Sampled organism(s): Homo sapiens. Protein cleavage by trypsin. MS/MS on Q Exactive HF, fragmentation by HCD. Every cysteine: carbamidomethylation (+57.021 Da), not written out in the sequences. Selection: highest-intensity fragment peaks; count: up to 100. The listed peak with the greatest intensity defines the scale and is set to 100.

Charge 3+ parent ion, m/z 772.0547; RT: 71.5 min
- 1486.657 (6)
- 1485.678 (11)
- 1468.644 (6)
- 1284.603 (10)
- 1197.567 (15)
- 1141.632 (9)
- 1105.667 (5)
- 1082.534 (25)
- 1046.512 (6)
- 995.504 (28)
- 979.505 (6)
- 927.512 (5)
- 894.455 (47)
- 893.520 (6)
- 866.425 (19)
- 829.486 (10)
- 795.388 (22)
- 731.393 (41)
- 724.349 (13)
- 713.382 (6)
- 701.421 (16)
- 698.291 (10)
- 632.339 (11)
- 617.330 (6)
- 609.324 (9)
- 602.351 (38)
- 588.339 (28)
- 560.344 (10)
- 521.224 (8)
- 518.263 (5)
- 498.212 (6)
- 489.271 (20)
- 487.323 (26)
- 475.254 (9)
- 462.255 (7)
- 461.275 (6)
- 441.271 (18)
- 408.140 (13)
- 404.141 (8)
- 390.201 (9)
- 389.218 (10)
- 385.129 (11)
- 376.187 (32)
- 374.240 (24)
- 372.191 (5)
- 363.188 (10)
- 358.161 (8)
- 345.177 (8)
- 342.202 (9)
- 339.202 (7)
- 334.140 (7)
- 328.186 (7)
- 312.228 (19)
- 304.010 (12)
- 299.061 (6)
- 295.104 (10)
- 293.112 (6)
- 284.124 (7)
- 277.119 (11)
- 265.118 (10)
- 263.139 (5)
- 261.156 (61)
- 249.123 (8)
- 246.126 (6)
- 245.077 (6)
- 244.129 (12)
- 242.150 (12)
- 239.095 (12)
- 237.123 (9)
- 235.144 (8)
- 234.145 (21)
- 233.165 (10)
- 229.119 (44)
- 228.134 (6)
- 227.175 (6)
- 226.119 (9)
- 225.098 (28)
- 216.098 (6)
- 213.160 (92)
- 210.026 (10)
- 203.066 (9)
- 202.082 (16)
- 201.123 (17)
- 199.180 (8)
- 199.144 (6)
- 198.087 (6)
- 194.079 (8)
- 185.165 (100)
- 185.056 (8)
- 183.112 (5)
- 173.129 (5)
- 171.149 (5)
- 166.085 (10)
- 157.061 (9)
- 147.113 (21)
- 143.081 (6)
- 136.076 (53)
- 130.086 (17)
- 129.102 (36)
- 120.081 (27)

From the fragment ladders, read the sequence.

From precursor m/z 772.0547 and charge 3+, the neutral mass comes to 2313.142 Da.

y-ion series, C-terminus onward, starting at 19.018 (water plus a proton):
y1 147.113: +128.095 = K
y2 261.156: +114.043 = N
y3 374.240: +113.084 = L/I
y4 487.323: +113.083 = L/I
y5 602.351: +115.028 = D
y6 731.393: +129.042 = E
y7 894.455: +163.062 = Y
y8 995.504: +101.049 = T
y9 1082.534: +87.030 = S
y10 1197.567: +115.033 = D
y11 1284.603: +87.036 = S
y13 1485.678: +201.075 = tentatively N + S, order unknown
From: last y ion; to: whole peptide (MH+); difference: 828.47 = an unresolved gap

From the N-terminus, the b series, with one proton (1.007) as its origin:
b2 213.160: +212.153 = tentatively L/I + V, order unknown
b3 312.228: +99.068 = V
b4 441.271: +129.043 = E
b5 588.339: +147.068 = F
b6 701.421: +113.082 = L/I
b7 829.486: +128.065 = Q

The steps fix [212.153]VEFLQ[201.075]SDSTYEDLLNK, where a mass stands for residues that they leave open. Any L could be I.

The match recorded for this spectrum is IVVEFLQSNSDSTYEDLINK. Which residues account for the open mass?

IV weighs 212.152, for the gap of 212.153.
SN weighs 201.075, for the gap of 201.075.
Calculated mass 2313.138 Da; observed 2313.142 Da.

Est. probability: 99%
Ion assignments: 120.081: F immonium, 129.102: y1-H2O, 130.086: y1-NH3, 136.076: Y immonium, 147.113: y1, 171.149: int(VV-CO), 185.056: int(SD-H2O), 185.165: a2, 198.087: int(QS-H2O), 199.144: int(VV), 199.180: int(LI-CO), 201.123: int(VE-CO), 202.082: int(SN), 203.066: int(SD), 213.160: b2, 216.098: int(QS), 227.175: int(LI), 228.134: int(IN), 229.119: int(VE), 237.123: int(TY-CO), 242.150: int(LQ), 244.129: y2-NH3, 245.077: int(ED), 249.123: int(EF-CO), 261.156: y2, 265.118: int(TY), 277.119: int(EF), 293.112: int(YE), 312.228: b3, 328.186: int(VVE), 342.202: int(DLI), 358.161: int(EDL), 372.191: int(EFL-H2O), 374.240: y3, 376.187: int(VEF), 389.218: int(FLQ), 390.201: int(EFL), 404.141: int(SNSD), 408.140: int(YED), 441.271: b4, 475.254: int(VVEF), 487.323: y4, 489.271: int(VEFL), 518.263: int(EFLQ), 521.224: int(YEDL), 560.344: a5, 588.339: b5, 602.351: y5, 701.421: b6, 713.382: y6-H2O, 731.393: y6, 829.486: b7, 894.455: y7, 995.504: y8, 1082.534: y9, 1197.567: y10, 1284.603: y11, 1468.644: y13-NH3, 1485.678: y13